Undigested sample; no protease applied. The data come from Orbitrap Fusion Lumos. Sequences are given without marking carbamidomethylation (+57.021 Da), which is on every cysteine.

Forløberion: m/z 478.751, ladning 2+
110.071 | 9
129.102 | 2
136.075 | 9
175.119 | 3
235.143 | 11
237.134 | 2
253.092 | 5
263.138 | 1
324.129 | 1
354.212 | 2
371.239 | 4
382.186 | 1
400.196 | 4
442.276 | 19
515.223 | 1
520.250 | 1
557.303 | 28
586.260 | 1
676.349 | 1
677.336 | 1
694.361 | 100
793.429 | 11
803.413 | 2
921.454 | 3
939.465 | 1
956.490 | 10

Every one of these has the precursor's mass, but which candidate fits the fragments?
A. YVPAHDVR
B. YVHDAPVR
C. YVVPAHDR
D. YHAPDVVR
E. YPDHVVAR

B, which is YVHDAPVR. Number of matched b and y ions: 4 for A, 10 for B, 4 for C, 2 for D and 2 for E.

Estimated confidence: 0.99
Fragment annotation:
110.071: imm H
136.075: imm Y
175.119: y1
235.143: a2
237.134: VH internal
253.092: HD internal
263.138: b2
324.129: HDA internal
354.212: y3-NH3
371.239: y3
382.186: b3-H2O
400.196: b3
442.276: y4
515.223: b4
557.303: y5
586.260: b5
676.349: y6-H2O
677.336: y6-NH3
694.361: y6
793.429: y7
956.490: prec